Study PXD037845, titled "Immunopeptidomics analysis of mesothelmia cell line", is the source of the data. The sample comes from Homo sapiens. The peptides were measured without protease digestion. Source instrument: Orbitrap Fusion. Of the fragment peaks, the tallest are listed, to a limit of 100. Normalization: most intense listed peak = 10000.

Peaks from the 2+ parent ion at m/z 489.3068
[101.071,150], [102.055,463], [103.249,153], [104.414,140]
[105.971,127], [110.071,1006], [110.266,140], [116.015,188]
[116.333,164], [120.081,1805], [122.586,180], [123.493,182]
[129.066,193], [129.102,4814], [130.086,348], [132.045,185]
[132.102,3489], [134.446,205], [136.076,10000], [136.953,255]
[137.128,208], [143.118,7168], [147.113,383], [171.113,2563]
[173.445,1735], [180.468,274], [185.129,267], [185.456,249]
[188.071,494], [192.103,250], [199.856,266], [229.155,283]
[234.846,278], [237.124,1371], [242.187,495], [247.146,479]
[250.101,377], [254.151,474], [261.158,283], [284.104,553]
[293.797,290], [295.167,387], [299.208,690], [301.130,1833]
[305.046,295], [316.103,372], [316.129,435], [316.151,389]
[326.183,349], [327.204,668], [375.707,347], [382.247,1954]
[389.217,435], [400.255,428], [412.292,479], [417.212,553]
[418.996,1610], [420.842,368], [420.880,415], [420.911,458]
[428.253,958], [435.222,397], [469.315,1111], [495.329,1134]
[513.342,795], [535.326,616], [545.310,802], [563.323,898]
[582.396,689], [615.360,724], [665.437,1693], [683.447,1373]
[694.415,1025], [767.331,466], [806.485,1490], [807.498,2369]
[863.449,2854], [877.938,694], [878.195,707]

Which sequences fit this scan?
AVIKGLTYL (99%)

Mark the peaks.
- y1, 132.102
- immonium Y, 136.076
- a2, 143.118
- b2, 171.113
- int. IK, 242.187
- y2, 295.167
- int. IKG, 299.208
- int. KGLT, 400.255
- b4, 412.292
- int. GLTY, 435.222
- b5, 469.315
- b6, 582.396
- b7-H2O, 665.437
- b7, 683.447
- y6, 694.415
- y7, 807.498